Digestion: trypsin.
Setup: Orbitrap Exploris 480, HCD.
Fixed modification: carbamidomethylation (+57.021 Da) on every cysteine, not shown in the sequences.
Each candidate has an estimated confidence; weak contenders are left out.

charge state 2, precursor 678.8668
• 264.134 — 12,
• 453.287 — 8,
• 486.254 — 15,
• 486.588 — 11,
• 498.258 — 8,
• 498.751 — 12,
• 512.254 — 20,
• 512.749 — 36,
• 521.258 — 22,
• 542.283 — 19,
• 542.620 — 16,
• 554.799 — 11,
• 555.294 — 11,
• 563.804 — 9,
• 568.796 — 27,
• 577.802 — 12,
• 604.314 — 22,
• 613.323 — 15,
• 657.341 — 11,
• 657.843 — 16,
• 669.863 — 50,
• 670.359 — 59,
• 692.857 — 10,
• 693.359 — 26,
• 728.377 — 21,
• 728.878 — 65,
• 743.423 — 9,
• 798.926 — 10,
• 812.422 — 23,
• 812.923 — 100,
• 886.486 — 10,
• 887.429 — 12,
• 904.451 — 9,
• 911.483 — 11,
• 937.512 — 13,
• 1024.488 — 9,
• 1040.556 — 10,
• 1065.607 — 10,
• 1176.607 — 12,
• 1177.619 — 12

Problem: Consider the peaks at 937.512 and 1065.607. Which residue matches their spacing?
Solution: Gap: 128.095 | Match: lysine (K) | Residue mass: 128.095

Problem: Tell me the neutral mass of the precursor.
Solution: M = (m/z − 1.00728) × 2 = 1355.719 Da.

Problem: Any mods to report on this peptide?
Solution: No modifications to list.

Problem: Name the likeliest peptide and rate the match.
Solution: QYKGEGIQHLAL
Confidence: confident

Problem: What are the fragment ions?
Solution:
- 264.134: a2
- 453.287: y4
- 512.254: b9-18^2
- 512.749: b9-17^2
- 521.258: b9^2
- 568.796: b10-18^2
- 577.802: b10^2
- 604.314: b11-18^2
- 613.323: b11^2
- 669.863: precursor-18^2
- 670.359: precursor-17^2
- 887.429: b8-17
- 904.451: b8
- 937.512: y9
- 1024.488: b9-17
- 1065.607: y10